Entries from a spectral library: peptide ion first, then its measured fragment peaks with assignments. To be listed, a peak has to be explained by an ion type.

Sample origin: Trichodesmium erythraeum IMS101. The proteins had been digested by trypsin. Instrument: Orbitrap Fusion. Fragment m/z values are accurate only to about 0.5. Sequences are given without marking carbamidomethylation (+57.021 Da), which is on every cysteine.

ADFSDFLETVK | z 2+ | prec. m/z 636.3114
147.33	23 y1
159.28	25 a2
187.32	30 b2
246.32	14 y2
347.33	47 y3
458.34	14 y4-H2O
476.33	36 y4
477.30	11 y4 13C
589.38	44 y5
590.38	13 y5 13C
736.43	58 y6
737.43	20 y6 13C
851.44	75 y7
852.42	29 y7 13C
920.46	13 y8-H2O
938.44	100 y8
939.44	43 y8 13C
1085.48	22 y9
1086.49	13 y9 13C
Estimated confidence: 99%

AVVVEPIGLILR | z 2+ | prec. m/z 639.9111
143.15	11 a2
171.08	28 b2
175.14	9 y1
270.16	26 b3
341.26	5 a4
369.17	6 b4
391.23	6 y7^2+
401.21	6 y3
571.39	12 y5
684.37	5 y6
764.51	5 y7-NH3
781.49	100 y7
892.53	7 y8-H2O
910.49	33 y8
911.55	12 y8 13C
1009.59	32 y9
1010.60	12 y9 13C
1108.61	13 y10
1109.67	11 y10 13C
Estimated confidence: 99%

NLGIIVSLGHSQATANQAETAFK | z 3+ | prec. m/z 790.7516
200.14	93 a2
228.12	100 b2
285.15	64 b3
294.18	35 y2
398.19	23 b4
466.20	38 y4
595.29	30 y5
752.28	25 y14^2+
881.39	30 y17^2+
930.91	24 y18^2+
1072.45	29 y21^2+
1080.55	25 y10
1151.47	23 y11
Estimated confidence: 99%

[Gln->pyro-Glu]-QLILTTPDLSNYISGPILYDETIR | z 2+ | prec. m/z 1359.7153
175.09	14 y1
197.12	11 a2
310.23	30 a3
338.17	46 b3
389.23	15 y3
423.24	9 a4
451.23	16 b4
518.24	55 y4
519.21	12 y4 13C
534.29	39 b5-H2O
552.29	13 b5
633.27	25 y5
634.25	10 y5 13C
635.31	45 b6-H2O
796.39	39 y6
797.31	13 y6 13C
909.45	30 y7
910.43	14 y7 13C
1119.57	33 y9
1120.53	19 y9 13C
1176.57	60 y10
1177.53	41 y10 13C
1263.58	100 y11
1264.56	74 y11 13C
1376.69	38 y12
1377.66	23 y12 13C
1539.70	10 y13
Estimated confidence: 99%